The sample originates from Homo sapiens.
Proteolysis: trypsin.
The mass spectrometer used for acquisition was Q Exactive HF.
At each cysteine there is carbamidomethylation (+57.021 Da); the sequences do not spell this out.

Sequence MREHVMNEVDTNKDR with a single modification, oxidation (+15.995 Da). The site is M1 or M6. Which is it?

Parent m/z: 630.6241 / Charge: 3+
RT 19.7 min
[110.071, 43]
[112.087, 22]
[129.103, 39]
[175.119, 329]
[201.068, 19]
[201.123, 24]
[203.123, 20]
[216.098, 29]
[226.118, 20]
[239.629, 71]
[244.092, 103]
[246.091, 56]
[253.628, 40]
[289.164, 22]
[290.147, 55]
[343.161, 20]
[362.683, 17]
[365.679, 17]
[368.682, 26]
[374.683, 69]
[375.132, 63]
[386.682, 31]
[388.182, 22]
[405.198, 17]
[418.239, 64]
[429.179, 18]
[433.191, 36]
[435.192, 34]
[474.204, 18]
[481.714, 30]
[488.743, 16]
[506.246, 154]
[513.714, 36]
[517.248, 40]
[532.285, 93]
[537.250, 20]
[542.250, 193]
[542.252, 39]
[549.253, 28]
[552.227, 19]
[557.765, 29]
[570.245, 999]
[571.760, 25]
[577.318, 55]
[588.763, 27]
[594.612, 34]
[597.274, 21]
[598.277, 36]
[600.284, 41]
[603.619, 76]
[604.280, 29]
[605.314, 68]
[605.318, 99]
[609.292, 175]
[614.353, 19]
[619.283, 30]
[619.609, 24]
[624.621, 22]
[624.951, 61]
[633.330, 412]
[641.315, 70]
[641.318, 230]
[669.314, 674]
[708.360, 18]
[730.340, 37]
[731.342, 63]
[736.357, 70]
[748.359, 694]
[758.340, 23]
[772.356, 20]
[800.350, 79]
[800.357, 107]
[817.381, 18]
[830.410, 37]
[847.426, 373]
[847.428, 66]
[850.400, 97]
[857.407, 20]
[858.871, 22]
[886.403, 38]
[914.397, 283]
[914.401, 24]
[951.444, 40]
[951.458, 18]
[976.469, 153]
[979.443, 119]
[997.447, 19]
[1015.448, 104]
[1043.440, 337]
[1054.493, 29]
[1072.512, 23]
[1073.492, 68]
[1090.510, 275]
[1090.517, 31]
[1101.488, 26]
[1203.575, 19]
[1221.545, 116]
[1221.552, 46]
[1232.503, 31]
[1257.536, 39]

Modified at M1: M(+15.99)REHVMNEVDTNKDR. The ion evidence from b4 at 570.245, b5 at 669.314 and y10 at 1221.552 matches a modified M1 and not a modification on M6.

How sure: very high, 99%
Fragment matches:
175.119  y1
290.147  y2
418.239  y3
532.285  y4
633.330  y5
748.359  y6
374.683  y6²⁺
847.426  y7
976.469  y8
488.743  y8²⁺
1090.510  y9
1221.552  y10
433.191  b3
570.245  b4
669.314  b5
800.357  b6
914.397  b7
1043.440  b8
571.760  b9²⁺
1257.536  b10
365.679  y6-H2O²⁺
1072.512  y9-H2O
1073.492  y9-NH3
537.250  y9-NH3²⁺
506.246  b4-CH4SO
605.314  b5-CH4SO
736.357  b6-CH4SO
850.400  b7-CH4SO
979.443  b8-CH4SO
513.714  b8-NH3²⁺
542.250  a4
641.318  a5
772.356  a6
886.403  a7
1015.448  a8
609.292  precursor-CH4SO³⁺
624.621  precursor-H2O³⁺
624.951  precursor-NH3³⁺
216.098  int. TN
244.092  int. NE
246.091  int. MN
343.161  int. NEV
375.132  int. MNE
474.204  int. VMNE
110.071  imm(H)
112.087  imm(R-NH3)